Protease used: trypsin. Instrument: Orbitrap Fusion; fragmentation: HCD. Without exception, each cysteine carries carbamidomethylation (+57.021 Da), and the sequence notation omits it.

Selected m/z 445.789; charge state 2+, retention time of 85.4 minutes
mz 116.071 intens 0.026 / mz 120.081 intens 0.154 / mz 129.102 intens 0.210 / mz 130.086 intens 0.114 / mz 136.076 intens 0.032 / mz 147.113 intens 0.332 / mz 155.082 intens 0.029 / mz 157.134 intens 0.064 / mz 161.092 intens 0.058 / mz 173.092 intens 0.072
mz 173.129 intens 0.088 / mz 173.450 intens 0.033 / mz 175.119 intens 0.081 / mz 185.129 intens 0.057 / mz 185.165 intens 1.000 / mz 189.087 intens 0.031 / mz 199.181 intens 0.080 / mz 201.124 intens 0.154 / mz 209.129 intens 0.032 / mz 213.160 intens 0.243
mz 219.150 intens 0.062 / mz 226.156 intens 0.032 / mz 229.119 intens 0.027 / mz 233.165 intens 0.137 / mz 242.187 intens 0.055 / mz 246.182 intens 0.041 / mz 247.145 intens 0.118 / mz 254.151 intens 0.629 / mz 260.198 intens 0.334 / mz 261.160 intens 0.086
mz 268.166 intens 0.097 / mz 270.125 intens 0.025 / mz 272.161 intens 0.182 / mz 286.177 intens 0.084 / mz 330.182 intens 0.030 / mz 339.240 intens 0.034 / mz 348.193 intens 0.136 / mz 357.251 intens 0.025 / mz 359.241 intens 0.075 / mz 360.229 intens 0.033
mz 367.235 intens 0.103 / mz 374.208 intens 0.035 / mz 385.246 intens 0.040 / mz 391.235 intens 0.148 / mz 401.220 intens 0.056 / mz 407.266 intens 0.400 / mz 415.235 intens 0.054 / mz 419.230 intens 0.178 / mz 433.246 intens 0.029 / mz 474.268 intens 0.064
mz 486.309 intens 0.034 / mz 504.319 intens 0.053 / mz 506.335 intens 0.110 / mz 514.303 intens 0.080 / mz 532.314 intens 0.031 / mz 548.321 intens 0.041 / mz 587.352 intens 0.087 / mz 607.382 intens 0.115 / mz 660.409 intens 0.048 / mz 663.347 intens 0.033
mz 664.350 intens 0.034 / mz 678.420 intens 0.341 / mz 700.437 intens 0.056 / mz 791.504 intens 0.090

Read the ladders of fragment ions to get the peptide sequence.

The uncharged mass of the precursor at m/z 445.789 (2+) is 889.563 Da.

We read the y series from the C-terminus, starting from water plus a proton (19.018):
y1 147.113: +128.095 = K
y2 260.198: +113.085 = L/I
y3 407.266: +147.068 = F
y4 506.335: +99.069 = V
y5 607.382: +101.047 = T
y6 678.420: +71.038 = A
y7 791.504: +113.084 = L/I
Last y ion to whole peptide (MH+): 99.07 = V

The b series is read from the N-terminus and starts from a proton (1.007):
b2 213.160: +212.153 = maybe L/I + V; order not shown
b4 385.246: +172.086 = maybe A + T; order not shown

Spectrum assigned to VLATVFLK (calc. 889.564 Da). The mass differences alone cannot distinguish L from I.

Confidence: 0.99
Fragment assignments:
120.08 F immonium
129.10 y1-H2O
130.09 y1-NH3
147.11 y1
155.08 int AT-H2O
157.13 int LA-CO
173.09 int AT
173.13 int TV-CO
185.13 int LA
185.17 a2
201.12 int TV
213.16 b2
219.15 int VF-CO
233.17 int FL-CO
242.19 y2-H2O
247.15 int VF
254.15 int ATV-H2O
260.20 y2
261.16 int FL
268.17 int LAT-H2O
272.16 int ATV
286.18 int LAT
330.18 int TVF-H2O
348.19 int TVF
357.25 a4
360.23 int VFL
367.24 b4-H2O
385.25 b4
407.27 y3
419.23 int ATVF
506.34 y4
607.38 y5
660.41 y6-H2O
678.42 y6
791.50 y7
Likely also present: TSLLDAIR, 2+, precursor 444.76. Ions: y1 175.12, b2 189.09, y3 359.24, y4 474.27, y5 587.35, y6 700.44